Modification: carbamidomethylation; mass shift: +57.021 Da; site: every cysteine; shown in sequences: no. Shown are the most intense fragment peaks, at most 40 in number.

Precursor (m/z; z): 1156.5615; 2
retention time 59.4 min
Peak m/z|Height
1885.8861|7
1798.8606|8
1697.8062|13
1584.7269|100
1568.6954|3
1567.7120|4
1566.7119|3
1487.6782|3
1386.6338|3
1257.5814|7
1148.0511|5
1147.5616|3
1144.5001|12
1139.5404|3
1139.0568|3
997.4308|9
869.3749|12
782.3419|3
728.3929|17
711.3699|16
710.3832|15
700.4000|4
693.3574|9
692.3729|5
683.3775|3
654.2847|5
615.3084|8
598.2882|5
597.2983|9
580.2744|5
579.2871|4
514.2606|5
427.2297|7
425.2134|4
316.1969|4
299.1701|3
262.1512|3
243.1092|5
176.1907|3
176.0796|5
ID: LANQSTLPTELFQSQNDYSR
Probability correct: 99%
Modifications: none; Elemental formula: C99H154N28O36; Theoretical neutral mass: 2311.1081 Da; Precursor mass error: +0.2 ppm; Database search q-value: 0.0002; Organism: Schizosaccharomyces pombe
Matched peaks: y13 = 1584.7269; b7 = 728.3929; b7-17 = 711.3699; b7-18 = 710.3832; y14 = 1697.8062; y9 = 1144.5001; y7 = 869.3749; b6-18 = 597.2983; y8 = 997.4308; y15 = 1798.8606; b6 = 615.3084; y16 = 1885.8861; y10 = 1257.5814; b4 = 427.2297; prec-17(2+) = 1148.0511; y5 = 654.2847; int. NQ = 243.1092; b6-17 = 598.2882; b5 = 514.2606; a7 = 700.4000; y13-17 = 1567.7120; y3 = 425.2134; y13-18 = 1566.7119; b3 = 299.1701; y6 = 782.3419; y2 = 262.1512; y12 = 1487.6782; prec-18(2+) = 1147.5616; y11 = 1386.6338

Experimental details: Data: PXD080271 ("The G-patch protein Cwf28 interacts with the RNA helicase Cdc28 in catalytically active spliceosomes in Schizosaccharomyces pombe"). The sample is from Schizosaccharomyces pombe. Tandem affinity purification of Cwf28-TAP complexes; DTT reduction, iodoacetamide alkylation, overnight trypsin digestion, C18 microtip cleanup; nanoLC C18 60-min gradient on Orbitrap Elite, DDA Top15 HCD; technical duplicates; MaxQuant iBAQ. Conditions of this sample: strain: h- cwf28-TAP::KanMX4; genotype: Cwf28 C-terminally TAP-tagged; material: tandem affinity purification eluate from cells; treatment: bait: Cwf28-TAP; medium: YE + 5S, 32 °C; extract: tandem affinity purification, tryptic digest. Proteins were proteolysed with trypsin. Setup: LTQ Orbitrap Elite, HCD.